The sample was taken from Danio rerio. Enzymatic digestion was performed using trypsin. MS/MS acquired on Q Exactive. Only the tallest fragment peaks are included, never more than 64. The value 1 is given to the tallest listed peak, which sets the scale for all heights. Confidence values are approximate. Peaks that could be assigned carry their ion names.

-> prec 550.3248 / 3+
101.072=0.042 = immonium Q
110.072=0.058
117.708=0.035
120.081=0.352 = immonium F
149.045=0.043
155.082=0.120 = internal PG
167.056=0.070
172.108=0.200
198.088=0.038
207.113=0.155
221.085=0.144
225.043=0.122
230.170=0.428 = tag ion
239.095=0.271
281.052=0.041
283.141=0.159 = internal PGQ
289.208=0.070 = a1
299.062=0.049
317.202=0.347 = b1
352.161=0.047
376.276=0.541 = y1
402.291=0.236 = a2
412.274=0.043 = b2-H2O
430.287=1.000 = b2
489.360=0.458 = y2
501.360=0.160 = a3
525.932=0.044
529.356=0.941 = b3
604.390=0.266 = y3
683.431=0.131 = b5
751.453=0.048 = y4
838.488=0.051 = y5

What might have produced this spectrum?
[TMT6plex]-SLVPGQSFDIK[TMT6plex], near certain